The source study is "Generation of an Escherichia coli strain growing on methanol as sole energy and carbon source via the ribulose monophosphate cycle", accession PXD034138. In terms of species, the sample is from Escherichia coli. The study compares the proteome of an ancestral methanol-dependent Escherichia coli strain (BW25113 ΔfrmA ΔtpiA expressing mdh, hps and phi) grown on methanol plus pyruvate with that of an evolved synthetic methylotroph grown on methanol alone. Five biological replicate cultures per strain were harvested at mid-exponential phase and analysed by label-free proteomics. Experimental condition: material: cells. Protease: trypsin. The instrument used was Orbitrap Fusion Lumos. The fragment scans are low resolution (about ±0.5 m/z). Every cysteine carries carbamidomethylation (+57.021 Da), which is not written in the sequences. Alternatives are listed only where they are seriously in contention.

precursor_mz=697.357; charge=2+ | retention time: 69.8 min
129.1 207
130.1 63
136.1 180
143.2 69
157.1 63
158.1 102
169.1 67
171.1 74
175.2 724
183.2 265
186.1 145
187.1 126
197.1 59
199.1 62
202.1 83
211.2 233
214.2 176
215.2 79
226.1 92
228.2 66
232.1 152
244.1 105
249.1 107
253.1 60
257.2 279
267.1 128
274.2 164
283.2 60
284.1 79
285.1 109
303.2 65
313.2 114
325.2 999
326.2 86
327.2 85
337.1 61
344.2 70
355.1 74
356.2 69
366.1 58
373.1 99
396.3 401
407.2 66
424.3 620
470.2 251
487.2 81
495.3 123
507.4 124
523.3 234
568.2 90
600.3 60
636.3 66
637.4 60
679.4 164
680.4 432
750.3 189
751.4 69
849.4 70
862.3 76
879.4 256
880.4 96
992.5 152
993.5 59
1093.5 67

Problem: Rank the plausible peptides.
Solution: VSNTLENEFKGR (99%)

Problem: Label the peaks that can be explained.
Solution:
mz,ion
157.1,y1-H2O
158.1,y1-NH3
169.1,b2-H2O
175.2,y1
187.1,b2
214.2,y2-H2O
232.1,y2
283.2,b3-H2O
284.1,b3-NH3
487.2,a5
507.4,y4
636.3,y5
750.3,y6
751.4,y6 13C
862.3,y7-NH3
879.4,y7
880.4,y7 13C
992.5,y8
993.5,y8 13C
1093.5,y9